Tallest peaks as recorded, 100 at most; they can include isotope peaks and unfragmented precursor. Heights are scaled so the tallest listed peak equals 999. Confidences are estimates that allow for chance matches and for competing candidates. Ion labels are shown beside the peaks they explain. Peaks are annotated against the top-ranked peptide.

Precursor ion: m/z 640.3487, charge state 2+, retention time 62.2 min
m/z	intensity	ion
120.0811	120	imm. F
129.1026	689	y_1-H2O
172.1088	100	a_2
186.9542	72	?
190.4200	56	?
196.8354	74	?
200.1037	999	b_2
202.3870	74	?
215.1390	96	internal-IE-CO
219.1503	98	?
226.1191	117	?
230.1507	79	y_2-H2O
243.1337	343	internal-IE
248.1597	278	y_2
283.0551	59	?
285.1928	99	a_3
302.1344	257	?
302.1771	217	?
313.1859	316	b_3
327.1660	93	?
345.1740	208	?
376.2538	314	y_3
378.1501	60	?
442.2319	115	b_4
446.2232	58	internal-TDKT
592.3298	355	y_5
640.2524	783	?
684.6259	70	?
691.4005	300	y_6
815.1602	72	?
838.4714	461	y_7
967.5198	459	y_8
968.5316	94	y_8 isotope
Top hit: [Carbamyl]-GVIEFVTDKTK - strong
Mods: carbamylation on the N-terminus; Chemical formula: C57H94N14O19; Precursor mass error: +0.7 ppm; Cleavages seen: 7 of 10; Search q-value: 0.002; Residues the ladder does not order: G1-V2, T7-D8, T10-K11

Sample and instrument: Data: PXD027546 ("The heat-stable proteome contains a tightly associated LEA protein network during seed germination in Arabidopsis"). The origin of the sample is Arabidopsis thaliana. Sample details: strain: Col-0; genotype: wild type; extract: heat-stable protein fraction. Protease used: trypsin. Spectra from Q Exactive HF, fragmentation method HCD.